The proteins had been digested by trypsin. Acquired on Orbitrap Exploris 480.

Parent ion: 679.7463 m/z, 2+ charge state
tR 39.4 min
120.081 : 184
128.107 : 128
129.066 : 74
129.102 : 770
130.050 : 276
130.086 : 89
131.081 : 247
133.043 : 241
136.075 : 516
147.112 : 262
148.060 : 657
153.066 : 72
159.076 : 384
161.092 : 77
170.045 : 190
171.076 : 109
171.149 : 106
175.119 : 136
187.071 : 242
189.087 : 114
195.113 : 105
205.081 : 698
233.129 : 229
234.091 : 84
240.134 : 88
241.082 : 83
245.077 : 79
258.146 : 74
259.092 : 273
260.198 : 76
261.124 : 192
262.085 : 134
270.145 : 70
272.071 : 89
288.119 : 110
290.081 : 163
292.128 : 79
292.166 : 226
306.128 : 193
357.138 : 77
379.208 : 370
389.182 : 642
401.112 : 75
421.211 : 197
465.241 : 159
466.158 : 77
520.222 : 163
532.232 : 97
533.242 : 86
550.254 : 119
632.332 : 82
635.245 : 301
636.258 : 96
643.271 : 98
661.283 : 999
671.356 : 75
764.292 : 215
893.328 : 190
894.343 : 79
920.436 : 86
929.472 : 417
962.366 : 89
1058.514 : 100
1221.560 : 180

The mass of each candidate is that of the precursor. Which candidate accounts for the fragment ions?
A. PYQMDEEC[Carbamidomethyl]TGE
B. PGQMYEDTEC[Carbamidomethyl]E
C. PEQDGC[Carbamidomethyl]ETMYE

PYQMDEEC[Carbamidomethyl]TGE (A). Matches (b and y ions) = 10 for A, 1 for B and 1 for C.

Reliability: 99%
Ion assignments: 205.081 [y_2], 148.060 [y_1], 389.182 [b_3], 136.075 [immonium Y], 635.245 [b_5], 130.050 [y_1-H2O], 187.071 [y_2-H2O], 133.043 [immonium C(cam)], 233.129 [a_2], 764.292 [b_6], 306.128 [y_3], 261.124 [b_2], 893.328 [b_7], 520.222 [b_4], 288.119 [y_3-H2O], 466.158 [y_4]